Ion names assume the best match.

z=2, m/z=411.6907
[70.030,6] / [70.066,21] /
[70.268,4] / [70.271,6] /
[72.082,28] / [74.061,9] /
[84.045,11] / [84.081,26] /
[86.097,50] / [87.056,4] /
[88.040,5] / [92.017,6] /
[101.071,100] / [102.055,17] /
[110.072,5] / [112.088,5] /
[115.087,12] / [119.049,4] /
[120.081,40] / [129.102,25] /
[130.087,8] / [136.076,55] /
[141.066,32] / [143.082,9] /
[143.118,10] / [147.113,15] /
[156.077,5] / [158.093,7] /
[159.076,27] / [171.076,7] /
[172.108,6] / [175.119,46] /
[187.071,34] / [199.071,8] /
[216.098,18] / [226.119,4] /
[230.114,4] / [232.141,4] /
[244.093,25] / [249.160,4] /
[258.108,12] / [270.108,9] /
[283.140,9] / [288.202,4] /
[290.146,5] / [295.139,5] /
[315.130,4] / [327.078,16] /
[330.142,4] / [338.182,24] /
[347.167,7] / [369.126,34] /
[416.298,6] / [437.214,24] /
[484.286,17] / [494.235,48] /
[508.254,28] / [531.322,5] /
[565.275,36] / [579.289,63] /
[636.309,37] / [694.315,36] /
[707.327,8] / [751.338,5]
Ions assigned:
- 88.040: imm(D)
- 112.088: imm(R-NH3)
- 120.081: imm(F)
- 158.093: y1-NH3
- 159.076: a2
- 175.119: y1
- 187.071: b2
- 230.114: a3
- 258.108: b3
- 283.140: y4++
- 330.142: y2-NH3
- 347.167: y2
- 494.235: y3
- 565.275: y4
- 636.309: y5
- 751.338: y6
Peptide: ADAAFD(cam)R
Est. probability: 70%
Alternative assignments: anything else - 30%
Neutral mass: 821.367 Da

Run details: Organism: Flavobacterium johnsoniae. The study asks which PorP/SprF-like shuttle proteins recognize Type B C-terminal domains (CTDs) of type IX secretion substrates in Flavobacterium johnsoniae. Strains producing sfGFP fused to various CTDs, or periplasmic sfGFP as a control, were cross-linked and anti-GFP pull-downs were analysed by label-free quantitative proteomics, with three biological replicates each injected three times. The proteins were cleaved with trypsin. Instrument of acquisition: Q Exactive Plus. Where isotope peaks gave a fragment's charge, it was converted to its singly charged m/z.